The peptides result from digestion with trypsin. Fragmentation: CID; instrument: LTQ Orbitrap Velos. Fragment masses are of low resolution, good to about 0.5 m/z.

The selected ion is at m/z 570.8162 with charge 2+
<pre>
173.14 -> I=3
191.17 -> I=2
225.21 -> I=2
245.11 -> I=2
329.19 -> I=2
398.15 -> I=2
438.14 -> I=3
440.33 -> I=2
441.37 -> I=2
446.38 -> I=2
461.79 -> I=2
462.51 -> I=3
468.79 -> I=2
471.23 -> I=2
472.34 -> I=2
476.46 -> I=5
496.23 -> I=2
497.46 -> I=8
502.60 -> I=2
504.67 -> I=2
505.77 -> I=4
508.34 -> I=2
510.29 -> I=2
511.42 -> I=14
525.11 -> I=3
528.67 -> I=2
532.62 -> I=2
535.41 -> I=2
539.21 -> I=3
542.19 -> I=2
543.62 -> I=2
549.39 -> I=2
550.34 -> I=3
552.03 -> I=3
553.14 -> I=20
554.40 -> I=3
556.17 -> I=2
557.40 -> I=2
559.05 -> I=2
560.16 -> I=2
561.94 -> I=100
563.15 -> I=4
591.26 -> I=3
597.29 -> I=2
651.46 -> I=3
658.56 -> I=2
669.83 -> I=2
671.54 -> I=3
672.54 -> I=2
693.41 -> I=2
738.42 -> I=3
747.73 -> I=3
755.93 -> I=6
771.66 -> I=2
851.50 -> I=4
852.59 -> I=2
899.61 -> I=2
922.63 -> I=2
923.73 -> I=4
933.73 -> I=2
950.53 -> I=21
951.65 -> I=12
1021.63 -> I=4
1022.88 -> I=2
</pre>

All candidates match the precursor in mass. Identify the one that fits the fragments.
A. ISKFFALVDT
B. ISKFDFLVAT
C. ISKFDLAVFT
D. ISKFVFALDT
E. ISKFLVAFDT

Answer B: ISKFDFLVAT. How many b and y ions match? 5 for A, 11 for B, 8 for C, 5 for D and 6 for E.

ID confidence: almost certain
Assigned peaks:
191.17	y(2)
476.46	b(4)
511.42	b(9)++
550.34	y(5)
561.94	parent-H2O++
591.26	b(5)
738.42	b(6)
851.50	b(7)
852.59	b(7) isotope
950.53	b(8)
951.65	b(8) isotope
1021.63	b(9)